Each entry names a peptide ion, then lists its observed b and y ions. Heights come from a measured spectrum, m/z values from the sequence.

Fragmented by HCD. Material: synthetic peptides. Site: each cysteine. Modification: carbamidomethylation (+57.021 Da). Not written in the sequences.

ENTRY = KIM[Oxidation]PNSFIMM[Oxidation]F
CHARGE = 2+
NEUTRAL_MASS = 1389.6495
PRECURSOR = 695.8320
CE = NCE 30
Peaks
166.086 (0.28) y1
242.186 (0.04) b2
313.122 (1.00) y2
344.178 (0.02) b6^2+
389.222 (0.34) b3
417.713 (0.11) b7^2+
444.162 (0.48) y3
474.255 (0.19) b8^2+
539.775 (0.09) b9^2+
557.246 (0.05) y4
600.317 (0.05) b5
613.293 (0.06) b10^2+
687.349 (0.12) b6
834.418 (0.42) b7
947.502 (0.85) b8
1002.442 (0.08) y8
1078.542 (0.45) b9
1225.578 (0.05) b10

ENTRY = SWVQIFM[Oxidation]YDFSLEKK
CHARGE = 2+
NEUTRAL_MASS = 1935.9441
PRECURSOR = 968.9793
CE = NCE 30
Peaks
147.113 (0.13) y1
274.119 (1.00) b2
373.187 (0.11) b3
501.246 (0.17) b4
751.435 (0.10) y6
832.424 (0.13) y13^2+
866.462 (0.10) y7
1029.525 (0.10) y8
1176.561 (0.10) y9
1323.629 (0.45) y10
1436.713 (0.30) y11
1564.772 (0.11) y12

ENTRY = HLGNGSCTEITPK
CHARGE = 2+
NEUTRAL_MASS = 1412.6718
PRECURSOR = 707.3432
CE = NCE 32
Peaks
147.113 (0.12) y1
244.166 (1.00) y2
251.150 (0.90) b2
283.638 (0.01) b6^2+
308.172 (0.05) b3
345.213 (0.29) y3
363.653 (0.01) b7^2+
414.177 (0.01) b8^2+
422.215 (0.06) b4
458.297 (0.07) y4
478.698 (0.03) b9^2+
479.236 (0.03) b5
553.761 (0.01) y10^2+
566.268 (0.04) b6
585.764 (0.08) b11^2+
587.340 (0.03) y5
638.814 (0.02) y12^2+
688.388 (0.03) y6
726.299 (0.05) b7
827.346 (0.06) b8
848.418 (0.03) y7
935.450 (0.03) y8
956.389 (0.29) b9
992.472 (0.07) y9
1069.473 (0.21) b10
1106.515 (0.06) y10
1163.536 (0.65) y11
1170.521 (0.25) b11
1276.620 (0.17) y12

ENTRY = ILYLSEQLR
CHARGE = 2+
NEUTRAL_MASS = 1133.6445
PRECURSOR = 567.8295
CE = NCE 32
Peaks
175.119 (0.04) y1
227.175 (0.32) b2
288.203 (0.02) y2
373.214 (0.01) y6^2+
390.239 (0.09) b3
416.262 (0.05) y3
454.745 (0.01) y7^2+
503.323 (0.01) b4
545.304 (0.06) y4
632.336 (0.51) y5
745.420 (0.42) y6
908.484 (1.00) y7
1021.568 (0.15) y8

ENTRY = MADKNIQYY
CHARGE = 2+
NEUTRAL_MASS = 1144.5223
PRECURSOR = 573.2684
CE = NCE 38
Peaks
182.081 (1.00) y1
203.085 (0.30) b2
318.112 (0.19) b3
337.171 (0.03) b6^2+
345.145 (0.56) y2
446.207 (0.22) b4
473.203 (0.02) y3
560.250 (0.65) b5
673.334 (0.41) b6
801.392 (0.17) b7
1014.489 (0.03) y8

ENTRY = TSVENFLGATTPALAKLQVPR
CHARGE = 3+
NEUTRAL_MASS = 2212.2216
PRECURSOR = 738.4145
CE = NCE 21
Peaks
175.119 (0.03) y1
189.087 (0.07) b2
288.155 (0.04) b3
417.198 (0.08) b4
531.241 (0.04) b5
546.848 (0.07) y10^2+
597.372 (0.05) y11^2+
647.896 (0.12) y12^2+
678.309 (0.11) b6
683.414 (0.12) y13^2+
711.925 (1.00) y14^2+
768.467 (0.75) y15^2+
791.393 (0.06) b7
842.001 (0.23) y16^2+
899.023 (0.28) y17^2+
963.544 (0.30) y18^2+
1013.078 (0.06) y19^2+